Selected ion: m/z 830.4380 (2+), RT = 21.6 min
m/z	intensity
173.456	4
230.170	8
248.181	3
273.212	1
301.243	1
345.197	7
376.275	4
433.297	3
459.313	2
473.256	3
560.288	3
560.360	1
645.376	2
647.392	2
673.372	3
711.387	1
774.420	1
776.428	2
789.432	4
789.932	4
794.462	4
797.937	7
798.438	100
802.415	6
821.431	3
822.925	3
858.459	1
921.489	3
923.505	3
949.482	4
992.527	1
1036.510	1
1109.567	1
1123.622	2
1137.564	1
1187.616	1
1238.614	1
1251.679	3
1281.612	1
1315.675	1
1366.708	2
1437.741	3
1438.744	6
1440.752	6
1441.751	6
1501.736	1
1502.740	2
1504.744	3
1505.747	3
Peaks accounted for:
376.28,y1
711.39,y4
858.46,y5
1187.62,y8
1315.68,y9
345.20,b1
473.26,b2
560.29,b3
673.37,b4
802.42,b5
949.48,b6
1036.51,b7
1137.56,b8
459.31,y2-CH4SO
560.36,y3-CH4SO
647.39,y4-CH4SO
794.46,y5-CH4SO
923.51,y6-CH4SO
1123.62,y8-CH4SO
1251.68,y9-CH4SO
645.38,a4
774.42,a5
921.49,a6
1109.57,a8
798.44,prec-CH4SO++
821.43,prec-H2O++
230.17,intact tag
Assignment: [TMT6plex]-N[Deamidated]QSLEFSTM[Oxidation]K[TMT6plex]
How sure: near certain, 99%
Chemical formula: C66[13C]8H120N14[15N]2O24S; Intensity explained: 72%; Backbone bonds with an ion: 9 of 9; Protein: A-kinase anchor protein 4 (AKAP4, Q5JQC9); Protein positions: 462-471; Measured neutral mass: 1658.861 Da; Order taken from the database: none

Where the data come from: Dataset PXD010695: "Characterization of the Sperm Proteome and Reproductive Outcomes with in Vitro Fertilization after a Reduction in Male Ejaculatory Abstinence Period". Taxon: Homo sapiens. Conditions of this sample: material: sperm from semen; clinical group: normal. Digestion of the proteins employed trypsin. Tandem mass spectra were obtained on Orbitrap Fusion by means of HCD fragmentation.